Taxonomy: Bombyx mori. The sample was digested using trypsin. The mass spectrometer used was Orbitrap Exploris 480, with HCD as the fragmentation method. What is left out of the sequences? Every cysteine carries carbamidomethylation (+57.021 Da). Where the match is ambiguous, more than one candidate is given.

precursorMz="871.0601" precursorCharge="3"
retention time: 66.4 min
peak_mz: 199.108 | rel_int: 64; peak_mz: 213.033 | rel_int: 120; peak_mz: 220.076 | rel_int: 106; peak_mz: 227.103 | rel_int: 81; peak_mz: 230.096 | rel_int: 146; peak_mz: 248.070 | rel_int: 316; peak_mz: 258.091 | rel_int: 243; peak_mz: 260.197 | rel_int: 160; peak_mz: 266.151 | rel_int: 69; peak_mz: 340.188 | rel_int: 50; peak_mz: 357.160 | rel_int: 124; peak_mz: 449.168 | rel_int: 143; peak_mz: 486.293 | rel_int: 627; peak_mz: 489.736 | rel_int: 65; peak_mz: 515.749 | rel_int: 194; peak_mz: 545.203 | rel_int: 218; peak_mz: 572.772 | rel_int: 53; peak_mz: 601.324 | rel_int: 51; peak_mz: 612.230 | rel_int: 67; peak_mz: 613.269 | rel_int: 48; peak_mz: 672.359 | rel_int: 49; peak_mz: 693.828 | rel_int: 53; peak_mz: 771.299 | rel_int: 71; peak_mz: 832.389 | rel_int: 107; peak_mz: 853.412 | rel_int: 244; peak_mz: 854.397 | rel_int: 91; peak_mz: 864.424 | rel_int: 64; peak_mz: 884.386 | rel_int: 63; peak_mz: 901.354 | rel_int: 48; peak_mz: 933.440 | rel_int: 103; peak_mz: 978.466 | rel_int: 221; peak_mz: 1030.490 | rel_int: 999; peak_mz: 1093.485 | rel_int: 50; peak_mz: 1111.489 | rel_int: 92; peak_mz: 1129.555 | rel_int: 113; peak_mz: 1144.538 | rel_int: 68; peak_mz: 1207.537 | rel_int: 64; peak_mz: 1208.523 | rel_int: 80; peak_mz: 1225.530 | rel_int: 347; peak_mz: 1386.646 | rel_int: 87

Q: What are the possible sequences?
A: SCPENAHTTLNPCVPTCADPELK 99%

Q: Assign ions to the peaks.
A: 260.197 is y2+, 486.293 is y4+, 601.324 is y5+, 672.359 is y6+, 832.389 is y7+, 933.440 is y8+, 1030.490 is y9+, 515.749 is y9++, 1129.555 is y10+, 1386.646 is y12+, 693.828 is y12++, 248.070 is b2+, 1111.489 is b10+, 1225.530 is b11+, 613.269 is b11++, 1093.485 is b10-H2O+, 220.076 is a2+, 199.108 is internal-PT, 227.103 is internal-PE, 230.096 is internal-CP-CO, 258.091 is internal-CP, 340.188 is internal-PEL, 357.160 is internal-PCV, 545.203 is internal-PTCAD

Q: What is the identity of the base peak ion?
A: m/z 1030.490, ion y9+, the last 9 residues (PTCADPELK), charge 1+.

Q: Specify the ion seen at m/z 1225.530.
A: The signal at m/z 1225.530 corresponds to b11+, namely the first 11 residues (SCPENAHTTLN), charge 1+.

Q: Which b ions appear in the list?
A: b2, b10 and b11.

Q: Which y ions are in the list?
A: y2, y4, y5, y6, y7, y8, y9, y10 and y12.